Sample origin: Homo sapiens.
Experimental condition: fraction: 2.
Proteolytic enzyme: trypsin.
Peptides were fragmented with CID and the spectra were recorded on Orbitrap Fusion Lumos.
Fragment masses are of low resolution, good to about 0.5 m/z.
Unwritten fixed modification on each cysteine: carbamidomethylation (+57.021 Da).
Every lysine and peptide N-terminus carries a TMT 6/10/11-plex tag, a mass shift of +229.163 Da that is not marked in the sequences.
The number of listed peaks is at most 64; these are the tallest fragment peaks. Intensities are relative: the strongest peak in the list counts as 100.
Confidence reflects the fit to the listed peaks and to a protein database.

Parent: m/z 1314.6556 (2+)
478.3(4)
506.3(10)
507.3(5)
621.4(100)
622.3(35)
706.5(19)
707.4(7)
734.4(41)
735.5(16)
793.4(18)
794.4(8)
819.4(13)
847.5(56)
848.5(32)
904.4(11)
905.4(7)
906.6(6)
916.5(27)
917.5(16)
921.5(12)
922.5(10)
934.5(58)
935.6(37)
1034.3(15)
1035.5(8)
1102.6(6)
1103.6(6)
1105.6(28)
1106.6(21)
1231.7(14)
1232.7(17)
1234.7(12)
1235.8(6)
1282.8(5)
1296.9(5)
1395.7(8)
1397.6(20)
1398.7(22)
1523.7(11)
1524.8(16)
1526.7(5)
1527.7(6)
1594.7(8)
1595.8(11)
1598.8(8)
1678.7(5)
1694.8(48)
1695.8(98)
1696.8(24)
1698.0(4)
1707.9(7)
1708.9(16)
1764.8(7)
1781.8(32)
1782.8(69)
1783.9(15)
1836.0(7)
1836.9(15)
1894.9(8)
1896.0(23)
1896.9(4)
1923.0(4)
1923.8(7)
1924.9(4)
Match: FEDLLSPAEYEALQSPSEAFR - 99%
Elemental formula: C116[13C]4H179N26[15N]O39 | Share of listed intensity explained: 66% | Source protein: DNA-directed RNA polymerase I subunit RPA49 (POLR1E, Q9GZS1) | Protein's organism: Homo sapiens | Order not shown by the fragments: F1-E2, P7-A8, P16-R21
Peak identities: a2 = 478.3, b2 = 506.3, b2 M+1 = 507.3, b3 = 621.4, b3 M+1 = 622.3, y6 or a4 = 706.5, b4 = 734.4, b4 M+1 = 735.5, y7 = 793.4, y7 M+1 = 794.4, a5 = 819.4, b5 = 847.5, b5 M+1 = 848.5, y8-NH3 = 904.4, y8-NH3 M+1 = 905.4, b6-H2O = 916.5, b6-H2O M+1 = 917.5, y8 = 921.5, b6 = 934.5, b6 M+1 = 935.6, b8 = 1102.6, y10 = 1105.6, y10 M+1 = 1106.6, b9 = 1231.7, y11 = 1234.7, y11 M+1 = 1235.8, y12 = 1397.6, y12 M+1 = 1398.7, b11 = 1523.7, y13 = 1526.7, b12 = 1594.7, y15 = 1694.8, b13 = 1707.9, y16-NH3 = 1764.8, y16 = 1781.8, b14 = 1836.0, y17 = 1894.9, b15 = 1923.0